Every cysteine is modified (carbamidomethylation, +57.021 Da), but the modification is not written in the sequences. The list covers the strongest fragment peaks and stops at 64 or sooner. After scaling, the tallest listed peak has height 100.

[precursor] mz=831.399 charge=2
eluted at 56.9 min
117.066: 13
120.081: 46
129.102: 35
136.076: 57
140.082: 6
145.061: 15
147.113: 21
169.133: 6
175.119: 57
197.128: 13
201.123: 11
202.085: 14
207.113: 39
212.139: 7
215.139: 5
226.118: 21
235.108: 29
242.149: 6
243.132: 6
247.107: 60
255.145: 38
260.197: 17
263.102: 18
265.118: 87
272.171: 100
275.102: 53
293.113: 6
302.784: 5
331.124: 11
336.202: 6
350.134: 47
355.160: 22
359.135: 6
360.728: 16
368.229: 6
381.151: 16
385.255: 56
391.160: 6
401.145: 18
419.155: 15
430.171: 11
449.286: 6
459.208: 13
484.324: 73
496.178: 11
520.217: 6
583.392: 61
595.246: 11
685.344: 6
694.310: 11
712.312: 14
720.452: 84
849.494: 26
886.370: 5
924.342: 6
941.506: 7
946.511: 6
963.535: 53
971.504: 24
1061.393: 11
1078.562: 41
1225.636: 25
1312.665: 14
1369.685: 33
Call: EYGSFDNEHVVLPR
Posterior probability: 0.99
Mods: none | Chemical formula: C74H108N20O24 | Protein's organism: Saccharomyces cerevisiae | Neutral mass: 1660.783 Da | Cleavage: one end was not made by the enzyme
What each peak is: 117.066 [int. GS-CO], 120.081 [immonium F], 136.076 [immonium Y], 145.061 [int. GS], 175.119 [y1+], 207.113 [int. SF-CO], 235.108 [int. SF], 255.145 [y2-NH3+], 263.102 [int. FD], 265.118 [a2+], 272.171 [y2+], 275.102 [b2-H2O+], 293.113 [b2+], 336.202 [int. HVV], 350.134 [b3+], 368.229 [y3-NH3+], 381.151 [int. NEH], 385.255 [y3+], 419.155 [b4-H2O+], 449.286 [int. HVVL], 484.324 [y4+], 496.178 [int. DNEH], 583.392 [y5+], 685.344 [y12++], 720.452 [y6+], 849.494 [y7+], 924.342 [b8-H2O+], 946.511 [y8-NH3+], 963.535 [y8+], 1061.393 [b9-H2O+], 1078.562 [y9+], 1225.636 [y10+], 1312.665 [y11+], 1369.685 [y12+]

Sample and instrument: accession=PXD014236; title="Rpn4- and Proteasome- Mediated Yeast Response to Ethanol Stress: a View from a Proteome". Sample: Saccharomyces cerevisiae. Sample conditions: medium: YPD. Enzymatic digestion was performed using trypsin. Note that the instrument was Q Exactive HF.